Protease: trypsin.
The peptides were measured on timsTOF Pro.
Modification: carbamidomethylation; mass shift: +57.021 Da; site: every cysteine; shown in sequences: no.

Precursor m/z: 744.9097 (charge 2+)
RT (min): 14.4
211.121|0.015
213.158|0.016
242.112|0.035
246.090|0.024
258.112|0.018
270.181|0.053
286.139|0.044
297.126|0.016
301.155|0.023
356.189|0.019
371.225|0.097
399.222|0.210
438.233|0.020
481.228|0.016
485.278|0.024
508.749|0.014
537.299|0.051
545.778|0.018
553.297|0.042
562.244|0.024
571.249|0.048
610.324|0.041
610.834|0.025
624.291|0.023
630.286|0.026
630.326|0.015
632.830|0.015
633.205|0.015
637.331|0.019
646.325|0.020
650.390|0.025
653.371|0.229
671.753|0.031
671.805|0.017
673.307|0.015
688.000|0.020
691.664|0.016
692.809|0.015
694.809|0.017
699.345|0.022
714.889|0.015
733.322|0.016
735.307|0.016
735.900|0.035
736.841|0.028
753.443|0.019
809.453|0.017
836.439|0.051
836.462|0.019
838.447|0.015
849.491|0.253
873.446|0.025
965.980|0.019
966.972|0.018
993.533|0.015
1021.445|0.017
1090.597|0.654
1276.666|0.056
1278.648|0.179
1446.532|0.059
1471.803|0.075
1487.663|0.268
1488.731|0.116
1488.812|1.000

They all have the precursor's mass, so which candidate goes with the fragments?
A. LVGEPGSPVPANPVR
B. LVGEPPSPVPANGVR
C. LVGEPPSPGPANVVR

A, peptide LVGEPGSPVPANPVR. Matched b and y ions per candidate: 11 for A, 8 for B and 8 for C.

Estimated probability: 0.99
Annotated peaks:
mz,ion
1488.812,prec
1090.597,y11
849.491,y8
653.371,y6
399.222,b4
371.225,a4
1276.666,y13
270.181,b3
286.139,int. VGE
553.297,b6
610.324,y12++
242.112,int. PGS
735.900,prec-H2O++
485.278,y4
438.233,int. PGSPV
213.158,b2
630.326,y13-NH3++
993.533,y10